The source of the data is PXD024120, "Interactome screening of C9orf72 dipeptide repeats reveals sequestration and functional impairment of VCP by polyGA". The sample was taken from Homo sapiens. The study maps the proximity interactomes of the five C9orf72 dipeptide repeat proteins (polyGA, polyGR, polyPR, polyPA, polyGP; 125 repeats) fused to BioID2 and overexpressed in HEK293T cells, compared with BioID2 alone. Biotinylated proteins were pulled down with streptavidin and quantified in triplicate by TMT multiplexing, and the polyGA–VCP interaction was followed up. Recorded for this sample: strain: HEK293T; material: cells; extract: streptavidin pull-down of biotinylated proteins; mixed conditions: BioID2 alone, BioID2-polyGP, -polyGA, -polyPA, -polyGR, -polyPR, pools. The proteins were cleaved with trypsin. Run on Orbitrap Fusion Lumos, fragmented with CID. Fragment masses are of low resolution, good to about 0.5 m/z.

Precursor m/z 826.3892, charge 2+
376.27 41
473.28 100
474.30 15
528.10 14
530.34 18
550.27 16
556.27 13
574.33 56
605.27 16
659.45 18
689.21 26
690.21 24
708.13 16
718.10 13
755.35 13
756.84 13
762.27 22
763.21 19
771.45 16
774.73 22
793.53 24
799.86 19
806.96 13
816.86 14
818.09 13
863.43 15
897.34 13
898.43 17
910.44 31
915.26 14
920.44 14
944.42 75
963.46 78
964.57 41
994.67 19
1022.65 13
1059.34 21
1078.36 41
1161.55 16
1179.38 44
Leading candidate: EEEWDPEYTPK[+229.1629] (very strong, 99%)
Theoretical neutral mass: 1650.7616 Da
Residues whose order the peaks leave open: E1-D5, P6-E7
Annotated peaks: 473.28 [y2] | 963.46 [y6] | 574.33 [y3] | 1179.38 [b9] | 964.57 [y6 M+1] | 376.27 [y1] | 1078.36 [b8] | 689.21 [b5] | 474.30 [y2 M+1] | 915.26 [b7] | 556.27 [y3-H2O or b4-H2O] | 897.34 [b7-H2O]